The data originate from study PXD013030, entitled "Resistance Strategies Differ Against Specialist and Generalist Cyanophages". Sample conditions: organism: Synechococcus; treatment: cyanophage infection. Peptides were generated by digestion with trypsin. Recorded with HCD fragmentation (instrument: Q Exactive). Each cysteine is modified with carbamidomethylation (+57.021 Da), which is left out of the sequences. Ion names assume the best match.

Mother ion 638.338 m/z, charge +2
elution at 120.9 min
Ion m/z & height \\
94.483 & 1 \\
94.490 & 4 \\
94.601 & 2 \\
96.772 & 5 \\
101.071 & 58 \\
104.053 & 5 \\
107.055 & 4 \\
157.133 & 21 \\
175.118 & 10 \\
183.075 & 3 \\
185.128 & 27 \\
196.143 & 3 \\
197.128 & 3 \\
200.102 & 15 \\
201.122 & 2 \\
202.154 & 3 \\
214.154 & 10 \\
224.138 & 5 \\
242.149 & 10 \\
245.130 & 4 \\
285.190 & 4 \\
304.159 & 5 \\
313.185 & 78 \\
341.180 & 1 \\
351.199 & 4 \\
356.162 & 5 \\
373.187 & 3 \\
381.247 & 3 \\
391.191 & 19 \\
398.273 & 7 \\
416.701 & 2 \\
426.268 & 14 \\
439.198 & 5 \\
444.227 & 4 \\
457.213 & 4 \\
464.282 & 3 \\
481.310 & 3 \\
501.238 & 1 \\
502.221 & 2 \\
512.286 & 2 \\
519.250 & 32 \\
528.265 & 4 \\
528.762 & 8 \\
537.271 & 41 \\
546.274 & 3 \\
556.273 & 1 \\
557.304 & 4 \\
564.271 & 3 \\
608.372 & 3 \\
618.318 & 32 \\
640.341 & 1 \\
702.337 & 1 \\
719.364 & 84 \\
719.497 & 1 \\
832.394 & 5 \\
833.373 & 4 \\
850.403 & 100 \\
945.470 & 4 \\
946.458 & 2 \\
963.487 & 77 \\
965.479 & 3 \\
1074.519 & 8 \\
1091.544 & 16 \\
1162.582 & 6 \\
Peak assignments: y1 +R 175.118 | y2 +E 304.159 | y3 +S 391.191 | y4 +Q 519.250 | y5 +V 618.318 | y6 +T 719.364 | y7 +M 850.403 | y8 +L 963.487 | y9 +Q 1091.544 | y9 2+ 546.274 | y10 +A 1162.582 | b2 +LA 185.128 | b3 +Q 313.185 | b4 +L 426.268 | b5 +M 557.304 | y4-H2O 501.238 | y4-NH3 502.221 | y6-NH3 702.337 | y7-H2O 832.394 | y7-NH3 833.373 | y7-H2O 2+ 416.701 | y8-H2O 945.470 | y8-NH3 946.458 | y9-NH3 1074.519 | y9-H2O 2+ 537.271 | b6-H2O 640.341 | a2 157.133 | a3 285.190 | a4 398.273 | int(AQ) 200.102 | int(TV) 201.122 | int(QL-CO) 214.154 | int(QL) 242.149 | int(LM) 245.130 | int(QLM) 373.187 | int(AQLM) 444.227 | imm(Q) 101.071 | imm(M) 104.053
Candidate sequences:
  LAQLMTVQSER | 0.99
PTMs: none
Theoretical neutral mass: 1274.6653 Da
Bonds covered: 10 of 10
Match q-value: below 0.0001